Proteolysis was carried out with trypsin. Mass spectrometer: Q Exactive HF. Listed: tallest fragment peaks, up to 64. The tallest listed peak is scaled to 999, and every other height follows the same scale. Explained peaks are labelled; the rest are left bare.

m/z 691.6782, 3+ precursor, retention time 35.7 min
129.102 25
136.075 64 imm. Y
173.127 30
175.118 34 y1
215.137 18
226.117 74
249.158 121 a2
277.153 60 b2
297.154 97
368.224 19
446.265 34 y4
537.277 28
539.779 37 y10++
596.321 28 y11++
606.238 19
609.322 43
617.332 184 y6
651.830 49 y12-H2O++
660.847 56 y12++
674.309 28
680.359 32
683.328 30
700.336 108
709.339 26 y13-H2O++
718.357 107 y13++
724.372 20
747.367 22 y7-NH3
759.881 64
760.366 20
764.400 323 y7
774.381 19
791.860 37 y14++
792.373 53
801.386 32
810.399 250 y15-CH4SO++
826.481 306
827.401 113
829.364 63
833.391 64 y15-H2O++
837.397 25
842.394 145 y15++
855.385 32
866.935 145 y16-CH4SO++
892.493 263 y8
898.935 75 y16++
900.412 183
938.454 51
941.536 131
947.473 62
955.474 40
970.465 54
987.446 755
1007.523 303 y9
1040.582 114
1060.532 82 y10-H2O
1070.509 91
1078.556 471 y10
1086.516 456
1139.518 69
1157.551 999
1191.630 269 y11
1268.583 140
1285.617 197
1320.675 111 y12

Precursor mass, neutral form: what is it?
First m/z − 1.00728, then × 3: 2072.013 Da.

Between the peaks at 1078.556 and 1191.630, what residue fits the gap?
They sit 113.074 apart, and that matches leucine or isoleucine (L/I) (residue mass 113.084).

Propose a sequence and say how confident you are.
LYLTM(+15.99)DELADKFGNGTLR (99%)

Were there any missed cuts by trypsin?
Total missed: 1 (after K11).

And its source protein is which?
assimilatory sulfite reductase (ferredoxin) (PPAR00522_LOCUS3157, A0A7S0UMK6, Polytomella parva), residues 128 to 145.

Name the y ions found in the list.
y1, y4, y6, y7, y8, y9, y10, y11, y12, y13, y14, y15 and y16.